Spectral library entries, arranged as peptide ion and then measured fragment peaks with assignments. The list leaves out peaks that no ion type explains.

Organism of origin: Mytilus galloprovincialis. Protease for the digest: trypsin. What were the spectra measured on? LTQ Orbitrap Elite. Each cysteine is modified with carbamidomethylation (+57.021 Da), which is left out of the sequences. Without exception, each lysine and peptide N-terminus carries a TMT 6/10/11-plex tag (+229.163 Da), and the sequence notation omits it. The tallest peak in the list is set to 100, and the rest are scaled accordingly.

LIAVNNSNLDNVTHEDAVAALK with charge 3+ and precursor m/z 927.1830
110.0708 46 immonium H
230.0769 9 internal DN
230.1696 48 tag ion
315.2590 17 a(1)
343.2542 37 b(1)
376.2753 35 y(1)
453.1710 12 internal HEDA
456.3365 35 b(2)
489.3587 20 y(2)
527.3748 71 b(3)
560.3972 39 y(3)
626.4435 63 b(4)
631.4319 79 y(4)
730.5009 30 y(5)
740.4849 36 b(5)
801.5378 22 y(6)
854.5245 19 b(6)
916.5589 56 y(7)
941.5549 10 b(7)
1027.5950 17 y(8)-H2O
1045.6030 34 y(8)
1055.6052 48 b(8)
1210.6356 11 y(21)-NH3++
1266.6857 11 b(10)-NH3
1283.7133 100 b(10)
1380.7383 12 b(11)-NH3
1397.7455 24 b(11)
1496.8145 12 b(12)
Posterior probability: 99%